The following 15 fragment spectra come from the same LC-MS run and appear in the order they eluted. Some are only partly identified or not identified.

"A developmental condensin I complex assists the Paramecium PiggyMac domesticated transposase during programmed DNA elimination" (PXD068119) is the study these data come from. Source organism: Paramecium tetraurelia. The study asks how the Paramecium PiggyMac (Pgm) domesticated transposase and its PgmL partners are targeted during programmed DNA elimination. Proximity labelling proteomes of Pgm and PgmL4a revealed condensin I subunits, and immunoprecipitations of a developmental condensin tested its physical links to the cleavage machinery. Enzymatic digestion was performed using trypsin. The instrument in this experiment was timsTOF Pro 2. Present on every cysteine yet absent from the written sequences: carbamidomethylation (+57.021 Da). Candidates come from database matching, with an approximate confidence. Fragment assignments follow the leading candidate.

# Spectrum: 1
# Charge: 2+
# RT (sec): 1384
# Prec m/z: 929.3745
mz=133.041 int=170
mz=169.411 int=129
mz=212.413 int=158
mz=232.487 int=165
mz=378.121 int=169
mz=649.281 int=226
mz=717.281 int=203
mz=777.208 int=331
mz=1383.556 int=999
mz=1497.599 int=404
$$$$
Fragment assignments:
ion	m/z
y13	1383.556
y14	1497.599
a1	133.041
Leading candidate: CSINPAGTCETTGDCSK
Chance of being right: 0.60
Neutral mass: 1856.734 Da

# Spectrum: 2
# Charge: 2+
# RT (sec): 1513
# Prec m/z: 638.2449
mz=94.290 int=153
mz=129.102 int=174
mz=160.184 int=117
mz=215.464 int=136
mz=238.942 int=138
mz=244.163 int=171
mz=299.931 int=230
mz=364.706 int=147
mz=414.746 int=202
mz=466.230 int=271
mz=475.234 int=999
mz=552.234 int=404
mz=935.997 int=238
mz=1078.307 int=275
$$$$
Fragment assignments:
ion	m/z
y2	244.163
y4	475.234
y1-H2O	129.102
Leading candidate: NDM(ox)YNM(ox)ACPK
Chance of being right: 0.30
Neutral mass: 1274.475 Da

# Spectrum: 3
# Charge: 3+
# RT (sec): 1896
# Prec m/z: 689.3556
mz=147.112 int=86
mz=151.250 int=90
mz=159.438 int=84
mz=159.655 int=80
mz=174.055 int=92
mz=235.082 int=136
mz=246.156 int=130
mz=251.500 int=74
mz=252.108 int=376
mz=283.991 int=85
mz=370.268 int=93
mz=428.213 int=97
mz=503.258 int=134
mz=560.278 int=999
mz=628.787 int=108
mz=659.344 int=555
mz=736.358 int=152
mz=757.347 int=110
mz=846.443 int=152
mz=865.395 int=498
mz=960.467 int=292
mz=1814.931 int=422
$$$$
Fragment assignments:
ion	m/z
y1	147.112
y8	960.467
y15	1814.931
b2	252.108
b6	736.358
b7	865.395
b2-NH3	235.082
Leading candidate: NHLEELEIKNESNIQQK
Chance of being right: 0.90
Modified residues: none
Calculated monoisotopic mass: 2065.0440 Da
Matched intensity: 40%
Bond coverage: 5 of 16
Neutral mass: 2065.045 Da

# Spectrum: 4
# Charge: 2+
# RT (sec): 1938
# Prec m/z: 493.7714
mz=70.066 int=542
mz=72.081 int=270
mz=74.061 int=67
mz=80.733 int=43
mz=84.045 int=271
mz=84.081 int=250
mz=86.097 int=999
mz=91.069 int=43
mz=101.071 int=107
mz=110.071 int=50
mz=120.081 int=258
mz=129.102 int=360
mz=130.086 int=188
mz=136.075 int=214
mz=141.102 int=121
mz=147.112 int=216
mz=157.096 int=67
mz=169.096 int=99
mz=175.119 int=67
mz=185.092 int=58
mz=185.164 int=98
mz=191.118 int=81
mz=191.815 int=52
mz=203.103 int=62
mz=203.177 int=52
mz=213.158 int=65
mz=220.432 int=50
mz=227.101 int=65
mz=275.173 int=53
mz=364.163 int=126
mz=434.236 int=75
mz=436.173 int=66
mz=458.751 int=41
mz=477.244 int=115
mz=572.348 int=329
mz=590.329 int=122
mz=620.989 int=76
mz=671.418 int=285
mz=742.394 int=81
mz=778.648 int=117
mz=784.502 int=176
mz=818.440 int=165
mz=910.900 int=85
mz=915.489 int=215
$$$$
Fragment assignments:
ion	m/z
y1	147.112
y3	364.163
y4	477.244
y5	590.329
y7	818.440
y8	915.489
b2	169.096
y1-H2O	129.102
y1-NH3	130.086
a2	141.102
VI-CO internal	185.164
VI internal	213.158
PE internal	227.101
imm(P)	70.066
imm(V)	72.081
imm(E-H2O)	84.045
imm(K-NH3)	84.081
imm(L/I)	86.097
Leading candidate: APEVIIGCK
Chance of being right: 0.95
Modified residues: only the fixed ones
Calculated monoisotopic mass: 985.5267 Da
Matched intensity: 62%
Bond coverage: 6 of 8
Neutral mass: 985.528 Da

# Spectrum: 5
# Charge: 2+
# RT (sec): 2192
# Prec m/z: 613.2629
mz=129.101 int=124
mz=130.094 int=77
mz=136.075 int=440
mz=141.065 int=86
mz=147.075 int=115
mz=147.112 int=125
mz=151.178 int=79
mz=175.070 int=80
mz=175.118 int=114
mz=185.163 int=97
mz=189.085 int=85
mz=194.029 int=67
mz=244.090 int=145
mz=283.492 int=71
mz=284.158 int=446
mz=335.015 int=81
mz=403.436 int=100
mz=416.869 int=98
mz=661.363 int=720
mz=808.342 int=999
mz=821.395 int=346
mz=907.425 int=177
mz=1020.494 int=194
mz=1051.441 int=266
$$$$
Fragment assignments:
ion	m/z
y1	175.118
y5	661.363
y6	821.395
y8	1051.441
b2	175.070
a2	147.075
Leading candidate: SSDDCPEFIR
Chance of being right: 0.80
Neutral mass: 1224.511 Da

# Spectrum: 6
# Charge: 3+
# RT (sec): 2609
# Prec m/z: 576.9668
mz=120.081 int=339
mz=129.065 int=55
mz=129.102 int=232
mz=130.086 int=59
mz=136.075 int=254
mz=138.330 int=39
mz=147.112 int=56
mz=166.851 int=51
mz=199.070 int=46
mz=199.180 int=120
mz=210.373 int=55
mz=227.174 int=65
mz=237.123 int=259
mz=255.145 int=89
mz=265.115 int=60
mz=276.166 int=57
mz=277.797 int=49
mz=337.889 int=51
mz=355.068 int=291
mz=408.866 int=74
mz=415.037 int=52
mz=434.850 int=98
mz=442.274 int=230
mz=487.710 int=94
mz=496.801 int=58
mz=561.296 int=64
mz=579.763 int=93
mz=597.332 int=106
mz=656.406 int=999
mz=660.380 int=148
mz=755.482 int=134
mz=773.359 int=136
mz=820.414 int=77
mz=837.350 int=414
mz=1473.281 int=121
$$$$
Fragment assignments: nothing assigned
Leading candidate: no peptide assigned
Neutral mass: 1727.879 Da

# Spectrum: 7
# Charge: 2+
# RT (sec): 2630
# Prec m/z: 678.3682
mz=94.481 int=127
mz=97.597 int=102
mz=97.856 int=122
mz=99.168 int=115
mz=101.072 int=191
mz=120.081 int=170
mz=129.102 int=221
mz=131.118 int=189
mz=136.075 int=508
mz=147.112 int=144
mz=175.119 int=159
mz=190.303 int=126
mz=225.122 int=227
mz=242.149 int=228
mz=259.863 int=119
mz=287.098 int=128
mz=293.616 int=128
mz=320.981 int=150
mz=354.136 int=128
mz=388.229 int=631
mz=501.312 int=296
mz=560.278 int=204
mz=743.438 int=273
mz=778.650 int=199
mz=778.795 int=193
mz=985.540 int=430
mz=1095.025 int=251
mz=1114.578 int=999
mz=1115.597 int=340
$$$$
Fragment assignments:
ion	m/z
y4	388.229
y5	501.312
y7	743.438
y9	985.540
y10	1114.578
b2	242.149
b2-NH3	225.122
imm(Q)	101.072
Leading candidate: LQENQLEIGGRV
Chance of being right: 0.90
Modified residues: none
Calculated monoisotopic mass: 1354.7205 Da
Matched intensity: 46%
Bond coverage: 5 of 11
Neutral mass: 1354.722 Da

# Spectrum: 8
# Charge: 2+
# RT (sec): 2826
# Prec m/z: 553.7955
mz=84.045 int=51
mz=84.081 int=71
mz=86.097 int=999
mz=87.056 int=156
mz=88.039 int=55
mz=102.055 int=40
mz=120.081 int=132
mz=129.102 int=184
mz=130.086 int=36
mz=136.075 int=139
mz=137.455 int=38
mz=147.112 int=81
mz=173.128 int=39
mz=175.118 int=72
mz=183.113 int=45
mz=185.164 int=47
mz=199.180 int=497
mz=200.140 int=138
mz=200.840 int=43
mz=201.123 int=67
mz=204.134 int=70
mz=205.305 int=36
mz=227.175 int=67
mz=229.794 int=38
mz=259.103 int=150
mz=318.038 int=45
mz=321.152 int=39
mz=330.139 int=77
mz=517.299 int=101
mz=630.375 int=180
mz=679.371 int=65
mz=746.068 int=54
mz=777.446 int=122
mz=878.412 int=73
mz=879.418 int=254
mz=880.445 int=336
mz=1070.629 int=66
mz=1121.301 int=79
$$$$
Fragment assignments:
ion	m/z
y1	147.112
y5	517.299
y6	630.375
y7	777.446
b3	259.103
b4	330.139
y1-H2O	129.102
y1-NH3	130.086
imm(E-H2O)	84.045
imm(K-NH3)	84.081
imm(L/I)	86.097
imm(N)	87.056
imm(E)	102.055
imm(F)	120.081
Leading candidate: SGNAFLGEALK
Chance of being right: 0.95
Modified residues: none
Calculated monoisotopic mass: 1105.5768 Da
Matched intensity: 50%
Bond coverage: 5 of 10
Neutral mass: 1105.576 Da

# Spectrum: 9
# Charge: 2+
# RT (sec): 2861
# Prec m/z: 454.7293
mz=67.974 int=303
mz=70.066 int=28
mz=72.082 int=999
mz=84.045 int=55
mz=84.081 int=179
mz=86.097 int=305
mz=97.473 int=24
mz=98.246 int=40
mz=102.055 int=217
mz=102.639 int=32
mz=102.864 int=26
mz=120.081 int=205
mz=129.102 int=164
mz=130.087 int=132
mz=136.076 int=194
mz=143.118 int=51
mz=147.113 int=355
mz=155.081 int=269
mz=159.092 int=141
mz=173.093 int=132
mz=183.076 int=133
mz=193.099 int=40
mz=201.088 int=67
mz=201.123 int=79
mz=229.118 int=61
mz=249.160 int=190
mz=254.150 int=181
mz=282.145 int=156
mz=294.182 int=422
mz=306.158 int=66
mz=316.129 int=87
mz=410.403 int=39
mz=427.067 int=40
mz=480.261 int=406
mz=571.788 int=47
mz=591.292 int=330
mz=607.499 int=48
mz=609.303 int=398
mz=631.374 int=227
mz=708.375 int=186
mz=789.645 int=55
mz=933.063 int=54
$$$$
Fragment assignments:
ion	m/z
y1	147.113
y2	294.182
y3	480.261
y4	609.303
y5	708.375
b2	201.088
y1-H2O	129.102
y1-NH3	130.087
y4-H2O	591.292
b2-H2O	183.076
b3-H2O	282.145
a1	102.055
a2	173.093
VE-CO internal	201.123
VE internal	229.118
EW internal	316.129
imm(V)	72.082
imm(E-H2O)	84.045
imm(K-NH3)	84.081
imm(F)	120.081
imm(W)	159.092
Leading candidate: EAVEWFK
Chance of being right: 0.95
Modified residues: none
Calculated monoisotopic mass: 907.4440 Da
Matched intensity: 68%
Bond coverage: 5 of 6
Neutral mass: 907.444 Da

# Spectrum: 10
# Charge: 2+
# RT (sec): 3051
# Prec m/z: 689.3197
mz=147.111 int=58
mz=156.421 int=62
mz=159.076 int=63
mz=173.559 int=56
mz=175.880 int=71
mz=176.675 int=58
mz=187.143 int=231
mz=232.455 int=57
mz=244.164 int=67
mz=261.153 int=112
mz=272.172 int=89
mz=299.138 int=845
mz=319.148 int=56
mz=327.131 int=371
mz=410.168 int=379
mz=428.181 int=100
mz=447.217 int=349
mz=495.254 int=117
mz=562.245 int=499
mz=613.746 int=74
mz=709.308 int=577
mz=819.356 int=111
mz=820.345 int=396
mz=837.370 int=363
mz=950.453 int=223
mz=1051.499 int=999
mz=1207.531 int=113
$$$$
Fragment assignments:
ion	m/z
y1	147.111
y4	447.217
y5	562.245
y6	709.308
y7	837.370
y8	950.453
y9	1051.499
b2	327.131
b3	428.181
y7-H2O	819.356
y7-NH3	820.345
b3-H2O	410.168
a2	299.138
Leading candidate: YYTIQFDNDAK
Chance of being right: 0.60
Alternatives: YYTIQFDGENK (0.25)
Another sequence also explains some of the peaks.
Neutral mass: 1376.625 Da

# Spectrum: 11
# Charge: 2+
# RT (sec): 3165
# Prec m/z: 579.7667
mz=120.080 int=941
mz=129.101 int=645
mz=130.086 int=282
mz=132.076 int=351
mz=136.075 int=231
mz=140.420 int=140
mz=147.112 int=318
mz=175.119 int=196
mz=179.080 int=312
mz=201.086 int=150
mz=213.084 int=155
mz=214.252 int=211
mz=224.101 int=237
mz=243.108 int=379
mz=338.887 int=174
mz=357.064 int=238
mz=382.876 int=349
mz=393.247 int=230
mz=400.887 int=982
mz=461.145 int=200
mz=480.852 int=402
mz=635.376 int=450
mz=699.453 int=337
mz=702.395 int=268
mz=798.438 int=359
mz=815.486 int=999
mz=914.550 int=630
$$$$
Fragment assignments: nothing assigned
Leading candidate: not identified
Neutral mass: 1157.519 Da

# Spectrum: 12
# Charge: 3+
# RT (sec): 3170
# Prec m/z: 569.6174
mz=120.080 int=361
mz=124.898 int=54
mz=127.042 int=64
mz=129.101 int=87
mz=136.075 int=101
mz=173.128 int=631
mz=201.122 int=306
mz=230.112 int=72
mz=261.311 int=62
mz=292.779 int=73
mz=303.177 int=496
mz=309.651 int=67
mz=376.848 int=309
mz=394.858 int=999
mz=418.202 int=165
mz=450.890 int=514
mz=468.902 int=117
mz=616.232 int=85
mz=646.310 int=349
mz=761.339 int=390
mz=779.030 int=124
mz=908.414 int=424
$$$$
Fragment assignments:
ion	m/z
y2	303.177
y3	418.202
y5	646.310
y6	761.339
y7	908.414
b2	201.122
a2	173.128
TQ internal	230.112
imm(F)	120.080
Leading candidate: SIITQQQFDDIDQR
Chance of being right: 0.90
Modified residues: none
Calculated monoisotopic mass: 1705.8271 Da
Matched intensity: 55%
Bond coverage: 6 of 13
Neutral mass: 1705.830 Da

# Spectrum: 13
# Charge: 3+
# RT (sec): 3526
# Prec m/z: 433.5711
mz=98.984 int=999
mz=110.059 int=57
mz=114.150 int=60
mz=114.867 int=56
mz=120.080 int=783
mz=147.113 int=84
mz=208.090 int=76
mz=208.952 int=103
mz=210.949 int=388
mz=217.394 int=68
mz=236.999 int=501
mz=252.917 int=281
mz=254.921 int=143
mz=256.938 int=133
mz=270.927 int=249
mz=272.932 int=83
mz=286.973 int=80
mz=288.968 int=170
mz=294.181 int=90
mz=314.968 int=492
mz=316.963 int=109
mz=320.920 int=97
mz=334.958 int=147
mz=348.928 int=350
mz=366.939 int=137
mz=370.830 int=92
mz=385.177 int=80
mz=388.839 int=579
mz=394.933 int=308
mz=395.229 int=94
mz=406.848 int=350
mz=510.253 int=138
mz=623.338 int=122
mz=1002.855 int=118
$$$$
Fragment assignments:
ion	m/z
y1	147.113
y2	294.181
y3	395.229
y4	510.253
y5	623.338
imm(F)	120.080
Leading candidate: KEALSFLDTFK
Chance of being right: 0.85
Modified residues: none
Calculated monoisotopic mass: 1297.6918 Da
Matched intensity: 17%
Bond coverage: 5 of 10
Neutral mass: 1297.691 Da

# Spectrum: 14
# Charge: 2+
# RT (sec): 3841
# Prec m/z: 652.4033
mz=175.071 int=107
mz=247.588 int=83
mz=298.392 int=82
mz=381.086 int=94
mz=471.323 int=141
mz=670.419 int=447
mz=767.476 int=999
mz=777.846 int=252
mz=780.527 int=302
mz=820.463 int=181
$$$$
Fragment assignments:
ion	m/z
y4	471.323
y7	780.527
Leading candidate: (pyro)-QGILEPVIPVKK
Chance of being right: 0.60
Neutral mass: 1302.792 Da

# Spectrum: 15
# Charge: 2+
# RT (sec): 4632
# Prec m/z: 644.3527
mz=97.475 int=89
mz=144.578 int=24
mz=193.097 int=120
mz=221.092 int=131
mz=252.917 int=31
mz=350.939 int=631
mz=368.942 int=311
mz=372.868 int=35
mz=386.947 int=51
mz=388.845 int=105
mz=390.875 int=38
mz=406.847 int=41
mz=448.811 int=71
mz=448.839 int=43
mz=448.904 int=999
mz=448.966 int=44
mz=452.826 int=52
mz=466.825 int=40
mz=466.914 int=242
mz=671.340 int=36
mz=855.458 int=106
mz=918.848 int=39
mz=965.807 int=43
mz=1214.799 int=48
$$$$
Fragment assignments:
ion	m/z
y7	855.458
b2	221.092
a2	193.097
Leading candidate: GYVLDFIYGIK
Chance of being right: 0.50
Neutral mass: 1286.691 Da